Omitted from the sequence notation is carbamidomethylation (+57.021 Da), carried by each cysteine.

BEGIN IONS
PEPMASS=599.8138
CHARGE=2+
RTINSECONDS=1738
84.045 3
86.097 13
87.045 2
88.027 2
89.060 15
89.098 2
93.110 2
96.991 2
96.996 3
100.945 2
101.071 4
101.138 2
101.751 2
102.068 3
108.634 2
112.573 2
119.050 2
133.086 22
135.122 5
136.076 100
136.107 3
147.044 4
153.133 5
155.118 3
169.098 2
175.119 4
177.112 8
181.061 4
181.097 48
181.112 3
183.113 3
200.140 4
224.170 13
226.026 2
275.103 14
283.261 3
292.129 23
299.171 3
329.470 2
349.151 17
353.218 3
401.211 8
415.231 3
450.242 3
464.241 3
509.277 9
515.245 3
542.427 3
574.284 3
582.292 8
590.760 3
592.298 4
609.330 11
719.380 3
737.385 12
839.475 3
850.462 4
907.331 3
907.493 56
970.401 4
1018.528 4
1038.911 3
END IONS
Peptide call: YQGLQQQEAK[Label:13C(6)] (secure, 99%)
Modifications: a heavy SILAC label on K10; Chemical formula: C45[13C]6H81N15O18; Precursor mass error: +3.8 ppm; Explained intensity: 59%; Bond coverage: 6 of 9; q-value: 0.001; Organism: Mus musculus
Peak assignments:
mz,ion
136.076,imm. Y
907.493,y8
292.129,b2
349.151,b3
275.103,b2-NH3
224.170,y2
86.097,imm. L/I
737.385,y6
609.330,y5
509.277,y9-H2O^2
135.122,y1-H2O
153.133,y1
592.298,y5-NH3
101.071,imm. Q
1018.528,y9-NH3
719.380,y6-H2O
464.241,y4-NH3
84.045,imm. E-H2O
299.171,internal QGL
136.107,y1-NH3

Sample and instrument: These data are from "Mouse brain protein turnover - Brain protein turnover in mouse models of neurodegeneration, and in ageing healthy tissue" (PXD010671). Source species: Mus musculus. Experimental condition: medium: heavy lysine (13C6-lysine) diet. The digestion used trypsin. The mass spectrometer used was Q Exactive, with HCD as the fragmentation method.